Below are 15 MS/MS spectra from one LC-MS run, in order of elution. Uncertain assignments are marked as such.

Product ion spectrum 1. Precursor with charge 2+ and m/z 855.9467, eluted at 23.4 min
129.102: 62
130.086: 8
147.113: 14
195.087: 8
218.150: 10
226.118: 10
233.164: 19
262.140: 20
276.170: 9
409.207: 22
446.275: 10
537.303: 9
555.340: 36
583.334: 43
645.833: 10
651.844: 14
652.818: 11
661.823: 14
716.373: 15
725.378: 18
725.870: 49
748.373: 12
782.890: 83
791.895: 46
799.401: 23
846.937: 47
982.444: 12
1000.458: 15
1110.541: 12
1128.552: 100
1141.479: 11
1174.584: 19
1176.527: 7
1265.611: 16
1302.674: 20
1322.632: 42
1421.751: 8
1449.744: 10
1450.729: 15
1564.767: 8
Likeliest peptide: LFKGHPETLEKFDK with a sodium ion in place of a proton (+21.982 Da); the site is not settled 0.90
Precursor neutral mass: 1709.879 Da
What each peak is:
147.113	y(1)
262.140	y(2)
409.207	y(3)
537.303	y(4)
1128.552	y(9)
1265.611	y(10)
1322.632	y(11)
661.823	y(11)(2+)
1450.729	y(12)
725.870	y(12)(2+)
799.401	y(13)(2+)
446.275	b(4)
583.334	b(5)
1174.584	b(10)
1302.674	b(11)
651.844	b(11)(2+)
1449.744	b(12)
725.378	b(12)(2+)
1564.767	b(13)
782.890	b(13)(2+)
129.102	y(1)-H2O
130.086	y(1)-NH3
1110.541	y(9)-H2O
652.818	y(11)-H2O(2+)
716.373	b(12)-H2O(2+)
233.164	a(2)
555.340	a(5)
1421.751	a(12)
846.937	p-H2O(2+)
195.087	internal GH
276.170	internal FK

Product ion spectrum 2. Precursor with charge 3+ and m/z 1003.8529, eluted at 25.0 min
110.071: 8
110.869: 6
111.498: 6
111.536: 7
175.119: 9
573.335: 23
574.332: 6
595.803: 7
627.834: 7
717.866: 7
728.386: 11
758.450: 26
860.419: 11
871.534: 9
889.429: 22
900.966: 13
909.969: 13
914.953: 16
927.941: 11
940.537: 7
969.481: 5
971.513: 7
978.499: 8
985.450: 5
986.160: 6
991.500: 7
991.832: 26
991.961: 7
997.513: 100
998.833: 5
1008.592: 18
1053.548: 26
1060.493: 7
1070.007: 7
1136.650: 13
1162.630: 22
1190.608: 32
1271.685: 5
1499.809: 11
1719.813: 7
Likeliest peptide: VRGVAMNPVEHPFGGGNH(ox)QHIGKPSTIR isolated at M+1 0.85
Modified residues: oxidation on H18
Precursor neutral mass: 3008.537 Da (M+1 peak)
Residues whose order the peaks leave open: V1-N7, P8-E10, P12-F13, G14-N17, G22-K23, P24-I27
What each peak is:
175.119	y(1)
573.335	y(5)
758.450	y(7)
871.534	y(8)
1008.592	y(9)
1136.650	y(10)
909.969	y(17)(2+)
978.499	y(18)(2+)
728.386	b(7)
1053.548	b(10)
1190.608	b(11)
595.803	b(11)(2+)
717.866	b(13)(2+)
860.419	b(17)(2+)
1271.685	y(11)-H2O
900.966	y(17)-H2O(2+)
927.941	b(18)-H2O(2+)
1060.493	b(20)-H2O(2+)
997.513	p-H2O(3+)
110.071	H immonium

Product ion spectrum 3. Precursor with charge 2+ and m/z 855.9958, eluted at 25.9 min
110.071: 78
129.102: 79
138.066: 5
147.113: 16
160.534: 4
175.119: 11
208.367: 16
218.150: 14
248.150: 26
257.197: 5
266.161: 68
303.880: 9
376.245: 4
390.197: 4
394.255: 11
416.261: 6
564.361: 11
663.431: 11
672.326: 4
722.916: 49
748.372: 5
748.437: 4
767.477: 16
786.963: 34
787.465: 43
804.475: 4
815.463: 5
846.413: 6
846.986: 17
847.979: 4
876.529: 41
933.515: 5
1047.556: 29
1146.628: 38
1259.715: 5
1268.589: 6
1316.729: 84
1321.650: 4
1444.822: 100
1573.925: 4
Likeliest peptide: HKKGIVNEQFLLQR isolated at M+1 0.99
Modified residues: none
Precursor neutral mass: 1709.977 Da (M+1 peak)
Residues whose order the peaks leave open: Q9-L11, L12-Q13
What each peak is:
175.119	y(1)
416.261	y(3)
804.475	y(6)
933.515	y(7)
1047.556	y(8)
1146.628	y(9)
1259.715	y(10)
1316.729	y(11)
1444.822	y(12)
722.916	y(12)(2+)
786.963	y(13)(2+)
266.161	b(2)
394.255	b(3)
564.361	b(5)
663.431	b(6)
248.150	b(2)-H2O
376.245	b(3)-H2O
846.986	p-NH3(2+)
257.197	internal KK
110.071	H immonium
787.465	y(13)(2+) M+1

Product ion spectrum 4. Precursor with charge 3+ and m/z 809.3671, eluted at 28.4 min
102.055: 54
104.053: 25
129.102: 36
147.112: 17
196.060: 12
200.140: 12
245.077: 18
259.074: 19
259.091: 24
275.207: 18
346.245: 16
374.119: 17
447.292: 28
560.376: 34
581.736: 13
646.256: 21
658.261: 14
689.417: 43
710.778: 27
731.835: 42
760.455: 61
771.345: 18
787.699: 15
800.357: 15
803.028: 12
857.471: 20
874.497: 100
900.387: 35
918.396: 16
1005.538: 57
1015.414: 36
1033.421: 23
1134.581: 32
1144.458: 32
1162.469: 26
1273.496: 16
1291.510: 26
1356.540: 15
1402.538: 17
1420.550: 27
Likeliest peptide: EM(ox)NERLEDEEEMNAELTAKK isolated at M+1 0.99
Modified residues: oxidation on M2
Precursor neutral mass: 2425.079 Da (M+1 peak)
Residues whose order the peaks leave open: E1-E7
What each peak is:
147.112	y(1)
275.207	y(2)
346.245	y(3)
447.292	y(4)
560.376	y(5)
689.417	y(6)
760.455	y(7)
874.497	y(8)
1005.538	y(9)
1134.581	y(10)
918.396	b(7)
1033.421	b(8)
1162.469	b(9)
581.736	b(9)(2+)
1291.510	b(10)
646.256	b(10)(2+)
1420.550	b(11)
710.778	b(11)(2+)
129.102	y(1)-H2O
857.471	y(8)-NH3
259.074	b(2)-H2O
658.261	b(5)-H2O
771.345	b(6)-H2O
900.387	b(7)-H2O
1015.414	b(8)-H2O
1144.458	b(9)-H2O
1273.496	b(10)-H2O
1402.538	b(11)-H2O
102.055	a(1)
787.699	p-CH4SO(3+)
803.028	p-H2O(3+)
200.140	internal AK
245.077	internal ED
259.091	internal EE
374.119	internal EDE
104.053	M immonium

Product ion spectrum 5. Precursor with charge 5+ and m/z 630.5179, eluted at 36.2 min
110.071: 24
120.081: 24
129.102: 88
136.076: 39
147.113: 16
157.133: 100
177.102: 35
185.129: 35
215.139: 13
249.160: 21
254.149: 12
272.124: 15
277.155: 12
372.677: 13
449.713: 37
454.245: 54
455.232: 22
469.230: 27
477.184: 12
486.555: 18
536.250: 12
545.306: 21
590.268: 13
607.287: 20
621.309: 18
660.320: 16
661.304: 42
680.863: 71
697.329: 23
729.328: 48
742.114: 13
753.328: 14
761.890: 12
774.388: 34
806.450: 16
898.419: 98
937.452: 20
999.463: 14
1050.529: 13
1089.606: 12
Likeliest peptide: ALSDHHIYLEGTLLKPN(deam)M(ox)VTPGHAC(cam)TQK 0.80
Precursor neutral mass: 3147.553 Da
What each peak is:
147.113	y(1)
536.250	y(4)
607.287	y(5)
372.677	y(6)(2+)
898.419	y(8)
449.713	y(8)(2+)
999.463	y(9)
729.328	y(13)(2+)
486.555	y(13)(3+)
185.129	b(2)
661.304	b(6)
774.388	b(7)
937.452	b(8)
469.230	b(8)(2+)
1050.529	b(9)
129.102	y(1)-H2O
697.329	y(13)-CH4SO(2+)
254.149	b(3)-H2O
660.320	b(12)-H2O(2+)
157.133	a(2)
215.139	internal TL
249.160	internal IY-CO
277.155	internal IY
477.184	internal SDHH
110.071	H immonium
136.076	Y immonium

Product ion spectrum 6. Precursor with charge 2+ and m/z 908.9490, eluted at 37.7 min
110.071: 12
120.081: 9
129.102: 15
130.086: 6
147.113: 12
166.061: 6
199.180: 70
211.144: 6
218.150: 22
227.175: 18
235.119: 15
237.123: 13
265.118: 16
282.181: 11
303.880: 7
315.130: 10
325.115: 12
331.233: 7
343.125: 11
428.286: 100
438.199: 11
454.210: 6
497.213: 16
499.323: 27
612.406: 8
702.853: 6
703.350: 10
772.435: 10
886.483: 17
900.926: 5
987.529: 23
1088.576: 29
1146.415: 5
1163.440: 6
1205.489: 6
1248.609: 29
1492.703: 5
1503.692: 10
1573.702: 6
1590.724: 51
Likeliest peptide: IISN(-nh3)ASC(cam)TTNC(cam)LAPLAK 0.70
Precursor neutral mass: 1815.883 Da
What each peak is:
147.113	y(1)
218.150	y(2)
331.233	y(3)
428.286	y(4)
499.323	y(5)
612.406	y(6)
772.435	y(7)
886.483	y(8)
987.529	y(9)
1088.576	y(10)
1248.609	y(11)
1503.692	y(14)
1590.724	y(15)
227.175	b(2)
1205.489	b(11)
129.102	y(1)-H2O
130.086	y(1)-NH3
1573.702	y(15)-NH3
199.180	a(2)
211.144	internal PL
282.181	internal LAP
343.125	internal SN(-nh3)AS

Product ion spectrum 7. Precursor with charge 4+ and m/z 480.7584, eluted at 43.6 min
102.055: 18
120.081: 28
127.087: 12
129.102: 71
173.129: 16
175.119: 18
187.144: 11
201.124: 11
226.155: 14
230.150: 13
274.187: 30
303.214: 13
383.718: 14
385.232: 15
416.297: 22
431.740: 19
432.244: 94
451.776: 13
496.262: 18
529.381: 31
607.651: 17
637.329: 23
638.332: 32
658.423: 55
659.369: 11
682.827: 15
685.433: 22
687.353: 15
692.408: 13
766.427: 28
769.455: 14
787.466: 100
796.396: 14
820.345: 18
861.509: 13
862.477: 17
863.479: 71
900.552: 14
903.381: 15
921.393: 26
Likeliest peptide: VTKEQW(diox)DTIEELIRK 0.85
Modified residues: dioxidation on W6
Precursor neutral mass: 1919.004 Da
Residues whose order the peaks leave open: E4-T8, R14-K15
What each peak is:
303.214	y(2)
416.297	y(3)
529.381	y(4)
658.423	y(5)
787.466	y(6)
900.552	y(7)
796.396	y(12)(2+)
607.651	y(14)(3+)
201.124	b(2)
129.102	y(1)-H2O
769.455	y(6)-H2O
385.232	y(6)-H2O(2+)
173.129	a(2)
102.055	E immonium

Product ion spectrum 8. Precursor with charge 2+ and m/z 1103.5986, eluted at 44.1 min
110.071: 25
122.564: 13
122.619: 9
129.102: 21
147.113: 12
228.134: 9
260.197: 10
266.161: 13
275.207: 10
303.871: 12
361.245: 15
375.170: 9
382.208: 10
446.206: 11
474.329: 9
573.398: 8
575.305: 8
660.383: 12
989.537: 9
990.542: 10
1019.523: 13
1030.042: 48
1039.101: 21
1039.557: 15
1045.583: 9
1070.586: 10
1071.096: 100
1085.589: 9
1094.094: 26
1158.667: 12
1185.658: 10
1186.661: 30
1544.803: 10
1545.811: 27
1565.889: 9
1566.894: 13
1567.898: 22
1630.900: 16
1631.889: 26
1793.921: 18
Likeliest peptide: VAFRETITAPVPFDFTHKK isolated at M+2 0.90
Modified residues: none
Precursor neutral mass: 2205.183 Da (M+2 peak)
Residues whose order the peaks leave open: V1-A9, P10-V11, P12-D14, F15-H17
What each peak is:
147.113	y(1)
275.207	y(2)
660.383	y(5)
1019.523	y(8)
989.537	b(9)
1185.658	b(11)
1544.803	b(14)
129.102	y(1)-H2O
1094.094	p-NH3(2+)
110.071	H immonium
990.542	b(9) M+1
1186.661	b(11) M+1
1545.811	b(14) M+1

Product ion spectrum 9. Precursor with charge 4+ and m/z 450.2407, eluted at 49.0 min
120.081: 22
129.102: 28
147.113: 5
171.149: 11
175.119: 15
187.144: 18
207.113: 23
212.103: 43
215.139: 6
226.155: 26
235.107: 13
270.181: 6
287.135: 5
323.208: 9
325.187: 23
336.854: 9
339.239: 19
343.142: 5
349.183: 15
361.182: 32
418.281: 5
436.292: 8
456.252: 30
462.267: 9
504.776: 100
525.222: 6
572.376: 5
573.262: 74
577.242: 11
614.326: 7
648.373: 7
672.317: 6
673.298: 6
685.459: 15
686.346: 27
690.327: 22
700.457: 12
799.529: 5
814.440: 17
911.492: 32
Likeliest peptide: SFMPNLVPPKIPDGER isolated at M+1 0.99
Modified residues: none
Precursor neutral mass: 1796.934 Da (M+1 peak)
Residues whose order the peaks leave open: S1-F2, M3-N5, P12-D13, G14-E15
What each peak is:
175.119	y(1)
361.182	y(3)
573.262	y(5)
287.135	y(5)(2+)
686.346	y(6)
814.440	y(7)
911.492	y(8)
456.252	y(8)(2+)
504.776	y(9)(2+)
336.854	y(9)(3+)
235.107	b(2)
577.242	b(5)
690.327	b(6)
672.317	b(6)-H2O
673.298	b(6)-NH3
207.113	a(2)
212.103	internal PN
226.155	internal PK
323.208	internal PPK
325.187	internal PNL
339.239	internal PKI
343.142	internal MPN
436.292	internal PPKI
648.373	internal PPKIPD
120.081	F immonium

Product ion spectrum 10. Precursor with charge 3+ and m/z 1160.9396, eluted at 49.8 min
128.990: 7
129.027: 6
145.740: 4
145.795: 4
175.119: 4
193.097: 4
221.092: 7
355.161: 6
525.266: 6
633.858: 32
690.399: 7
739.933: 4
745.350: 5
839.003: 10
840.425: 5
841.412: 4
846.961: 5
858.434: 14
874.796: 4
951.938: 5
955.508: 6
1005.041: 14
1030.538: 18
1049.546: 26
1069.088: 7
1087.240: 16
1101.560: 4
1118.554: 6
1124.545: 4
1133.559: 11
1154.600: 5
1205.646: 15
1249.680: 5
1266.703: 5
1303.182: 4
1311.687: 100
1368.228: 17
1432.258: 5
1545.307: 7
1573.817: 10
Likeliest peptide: GYLGPEQLPDC(cam)LKGC(cam)DVVVIPAGVPRKPGMTR isolated at M+1 0.90
Modified residues: carbamidomethylation on C11 and carbamidomethylation on C15
Precursor neutral mass: 3479.797 Da (M+1 peak)
Residues whose order the peaks leave open: G1-Y2, P5-E6, P9-D10, C11-L12, G14-D16, P21-T31
What each peak is:
175.119	y(1)
1266.703	y(12)
633.858	y(12)(2+)
690.399	y(13)(2+)
739.933	y(14)(2+)
839.003	y(16)(2+)
1005.041	y(19)(2+)
1069.088	y(20)(2+)
1205.646	y(22)(2+)
1311.687	y(24)(2+)
1368.228	y(25)(2+)
1432.258	y(26)(2+)
1545.307	y(28)(2+)
1573.817	y(29)(2+)
1049.546	y(29)(3+)
1087.240	y(30)(3+)
221.092	b(2)
745.350	b(7)
858.434	b(8)
951.938	b(17)(2+)
1249.680	y(12)-NH3
1303.182	y(24)-NH3(2+)
840.425	b(8)-H2O
841.412	b(8)-NH3
193.097	a(2)
1154.600	p-H2O(3+)
355.161	internal PEQ

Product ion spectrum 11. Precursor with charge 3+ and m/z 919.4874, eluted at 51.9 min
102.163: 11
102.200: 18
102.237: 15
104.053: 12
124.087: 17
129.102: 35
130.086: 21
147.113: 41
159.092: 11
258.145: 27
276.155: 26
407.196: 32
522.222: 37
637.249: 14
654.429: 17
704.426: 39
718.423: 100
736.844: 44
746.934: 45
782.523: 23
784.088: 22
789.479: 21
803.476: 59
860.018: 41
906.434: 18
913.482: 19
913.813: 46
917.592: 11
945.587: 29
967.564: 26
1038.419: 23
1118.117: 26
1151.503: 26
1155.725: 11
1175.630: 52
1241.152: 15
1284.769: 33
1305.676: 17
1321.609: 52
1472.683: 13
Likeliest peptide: not identified
Precursor neutral mass: 2755.440 Da

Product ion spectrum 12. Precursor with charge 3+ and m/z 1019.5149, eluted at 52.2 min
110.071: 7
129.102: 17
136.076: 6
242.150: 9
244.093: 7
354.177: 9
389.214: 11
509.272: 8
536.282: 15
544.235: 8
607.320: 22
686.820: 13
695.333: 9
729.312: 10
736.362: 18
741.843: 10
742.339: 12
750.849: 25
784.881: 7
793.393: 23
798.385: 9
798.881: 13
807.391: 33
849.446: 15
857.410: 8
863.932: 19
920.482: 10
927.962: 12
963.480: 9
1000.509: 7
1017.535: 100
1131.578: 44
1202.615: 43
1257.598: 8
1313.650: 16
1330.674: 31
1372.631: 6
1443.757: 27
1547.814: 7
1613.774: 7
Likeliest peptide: KDNAN(deam)ANKGTLEDQIIQANPALEAFGNAK 0.55; KDN(deam)ANANKGTLEDQIIQANPALEAFGNAK 0.40
Positional isomers that this scan does not fully resolve.
Precursor neutral mass: 3055.523 Da
What each peak is, assuming the first:
389.214	y(4)
536.282	y(5)
607.320	y(6)
736.362	y(7)
849.446	y(8)
920.482	y(9)
1017.535	y(10)
509.272	y(10)(2+)
1131.578	y(11)
1202.615	y(12)
1330.674	y(13)
1443.757	y(14)
544.235	b(5)
729.312	b(7)
857.410	b(8)
1257.598	b(12)
1372.631	b(13)
686.820	b(13)(2+)
750.849	b(14)(2+)
1613.774	b(15)
807.391	b(15)(2+)
863.932	b(16)(2+)
927.962	b(17)(2+)
963.480	b(18)(2+)
129.102	y(1)-H2O
1000.509	y(10)-NH3
1313.650	y(13)-NH3
741.843	b(14)-H2O(2+)
742.339	b(14)-NH3(2+)
798.385	b(15)-H2O(2+)
798.881	b(15)-NH3(2+)
242.150	internal QI
244.093	internal DQ
354.177	internal ANPA

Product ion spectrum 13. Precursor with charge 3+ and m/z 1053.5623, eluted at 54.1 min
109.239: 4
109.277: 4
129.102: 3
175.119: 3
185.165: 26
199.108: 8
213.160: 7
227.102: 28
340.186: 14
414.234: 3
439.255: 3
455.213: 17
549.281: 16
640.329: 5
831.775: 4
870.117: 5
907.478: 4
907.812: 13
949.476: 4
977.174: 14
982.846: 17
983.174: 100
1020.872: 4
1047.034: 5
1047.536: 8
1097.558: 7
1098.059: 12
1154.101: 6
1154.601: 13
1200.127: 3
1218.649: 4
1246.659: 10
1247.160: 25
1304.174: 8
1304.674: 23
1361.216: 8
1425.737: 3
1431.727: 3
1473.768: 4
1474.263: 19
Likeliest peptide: VIPELN(deam)GKLTGMAFRVPTANVSVVDLTC(cam)R 0.40
Precursor neutral mass: 3157.665 Da
What each peak is:
175.119	y(1)
549.281	y(4)
949.476	y(8)
1431.727	y(13)
1047.034	y(19)(2+)
1097.558	y(20)(2+)
1154.101	y(21)(2+)
1246.659	y(23)(2+)
1304.174	y(24)(2+)
1473.768	y(27)(2+)
982.846	y(27)(3+)
213.160	b(2)
439.255	b(4)
185.165	a(2)
340.186	internal IPE
414.234	internal LN(deam)GK
455.213	internal PELN(deam)
640.329	internal PELN(deam)GK
1047.536	y(19)(2+) M+1
1098.059	y(20)(2+) M+1
1154.601	y(21)(2+) M+1
1247.160	y(23)(2+) M+1
1304.674	y(24)(2+) M+1

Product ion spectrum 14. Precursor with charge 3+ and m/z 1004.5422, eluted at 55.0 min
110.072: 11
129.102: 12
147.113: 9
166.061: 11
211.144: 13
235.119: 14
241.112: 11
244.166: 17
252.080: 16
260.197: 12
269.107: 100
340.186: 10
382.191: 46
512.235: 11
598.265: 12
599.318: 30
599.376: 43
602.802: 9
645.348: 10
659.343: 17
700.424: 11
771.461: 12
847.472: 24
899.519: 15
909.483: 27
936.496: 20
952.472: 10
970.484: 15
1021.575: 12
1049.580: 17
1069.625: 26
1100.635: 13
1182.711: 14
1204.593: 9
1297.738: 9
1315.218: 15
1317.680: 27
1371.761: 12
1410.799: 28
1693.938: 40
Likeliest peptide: MHITDMKLPHLPGLEDLGIQATPLELK isolated at M+1 0.99
Modified residues: none
Precursor neutral mass: 3010.605 Da (M+1 peak)
Residues whose order the peaks leave open: M1-H2, T4-D5, M6-L8, P9-H10, P12-E15, G18-I19, P23-E25
What each peak is:
147.113	y(1)
260.197	y(2)
599.376	y(5)
700.424	y(6)
771.461	y(7)
899.519	y(8)
1069.625	y(10)
1182.711	y(11)
1297.738	y(12)
1693.938	y(16)
847.472	y(16)(2+)
1315.218	y(24)(2+)
1371.761	y(25)(2+)
269.107	b(2)
382.191	b(3)
598.265	b(5)
970.484	b(8)
1204.593	b(10)
602.802	b(10)(2+)
1317.680	b(11)
659.343	b(11)(2+)
129.102	y(1)-H2O
952.472	b(8)-H2O
241.112	a(2)
211.144	internal LP
235.119	internal PH
340.186	internal PLE
512.235	internal PGLED
110.072	H immonium

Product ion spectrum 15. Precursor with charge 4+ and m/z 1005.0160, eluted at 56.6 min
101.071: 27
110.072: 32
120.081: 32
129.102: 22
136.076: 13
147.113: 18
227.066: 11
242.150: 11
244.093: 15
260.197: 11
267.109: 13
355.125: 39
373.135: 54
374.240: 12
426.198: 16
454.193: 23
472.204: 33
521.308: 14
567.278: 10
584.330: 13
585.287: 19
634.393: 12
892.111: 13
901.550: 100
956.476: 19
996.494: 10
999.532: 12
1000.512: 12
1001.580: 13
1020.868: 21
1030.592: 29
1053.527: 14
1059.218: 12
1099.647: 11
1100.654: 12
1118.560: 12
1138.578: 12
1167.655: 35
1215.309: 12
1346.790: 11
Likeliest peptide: EDQVLQQNPPKFDKIEDM(ox)AMLTFLHEPAVLFNLK isolated at M+2 0.45; EDQVLQQNPPKFDKIEDMAM(ox)LTFLHEPAVLFNLK isolated at M+2 0.45
Positional isomers that this scan does not fully resolve.
Precursor neutral mass: 4016.035 Da (M+2 peak)
What each peak is, assuming the first:
147.113	y(1)
260.197	y(2)
374.240	y(3)
521.308	y(4)
634.393	y(5)
901.550	y(8)
1030.592	y(9)
1167.655	y(10)
584.330	y(10)(2+)
1020.868	y(26)(3+)
373.135	b(3)
472.204	b(4)
585.287	b(5)
129.102	y(1)-H2O
227.066	b(2)-H2O
355.125	b(3)-H2O
454.193	b(4)-H2O
567.278	b(5)-H2O
242.150	internal LQ
244.093	internal DQ
267.109	internal HE
101.071	Q immonium
110.072	H immonium
120.081	F immonium

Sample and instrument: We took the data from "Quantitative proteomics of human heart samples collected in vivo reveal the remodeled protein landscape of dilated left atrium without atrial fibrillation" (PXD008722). Sample origin: Homo sapiens. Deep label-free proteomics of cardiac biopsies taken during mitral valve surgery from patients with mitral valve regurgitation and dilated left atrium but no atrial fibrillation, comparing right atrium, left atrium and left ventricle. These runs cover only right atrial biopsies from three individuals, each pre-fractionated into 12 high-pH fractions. Sample details: material: right atrium biopsy; clinical group: mitral valve regurgitation; fraction: 5. enzyme=trypsin. The instrument was Q Exactive, and the fragmentation method was HCD.